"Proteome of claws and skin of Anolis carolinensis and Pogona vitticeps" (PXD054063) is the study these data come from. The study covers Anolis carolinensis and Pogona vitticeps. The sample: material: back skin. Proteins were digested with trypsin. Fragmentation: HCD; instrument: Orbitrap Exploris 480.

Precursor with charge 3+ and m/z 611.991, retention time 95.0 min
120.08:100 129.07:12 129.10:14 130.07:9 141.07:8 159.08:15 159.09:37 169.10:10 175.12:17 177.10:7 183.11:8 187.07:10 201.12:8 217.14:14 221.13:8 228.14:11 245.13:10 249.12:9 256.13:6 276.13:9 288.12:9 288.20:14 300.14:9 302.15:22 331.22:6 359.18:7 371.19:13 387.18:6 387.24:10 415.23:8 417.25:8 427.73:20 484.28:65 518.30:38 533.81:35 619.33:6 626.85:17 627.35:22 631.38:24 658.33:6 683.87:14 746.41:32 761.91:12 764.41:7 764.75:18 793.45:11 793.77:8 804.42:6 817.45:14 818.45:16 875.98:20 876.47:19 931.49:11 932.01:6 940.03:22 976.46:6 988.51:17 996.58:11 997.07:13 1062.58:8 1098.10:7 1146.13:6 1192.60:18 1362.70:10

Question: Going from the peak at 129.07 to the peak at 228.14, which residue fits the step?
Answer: Here the gap is 99.07, a match for valine (V) with its residue mass of 99.07.

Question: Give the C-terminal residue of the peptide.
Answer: Arginine [R].

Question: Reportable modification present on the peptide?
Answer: No.

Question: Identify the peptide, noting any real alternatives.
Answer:
1) GAVPFGIGFGNADITELR	confident

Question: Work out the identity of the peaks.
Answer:
mz,ion
120.08,imm F
129.07,b2
175.12,y1
228.14,b3
288.20,y2
302.15,internal PFG
415.23,internal AVPF
417.25,y3
518.30,y4
619.33,internal PFGIGF
631.38,y5
746.41,y6
817.45,y7
931.49,y8
988.51,y9
1192.60,y11
1362.70,y13

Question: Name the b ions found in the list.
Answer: b2 and b3.

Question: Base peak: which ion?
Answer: m/z 120.08 represents imm F, namely the immonium ion of phenylalanine.

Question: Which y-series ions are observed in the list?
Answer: y1, y2, y3, y4, y5, y6, y7, y8, y9, y11 and y13.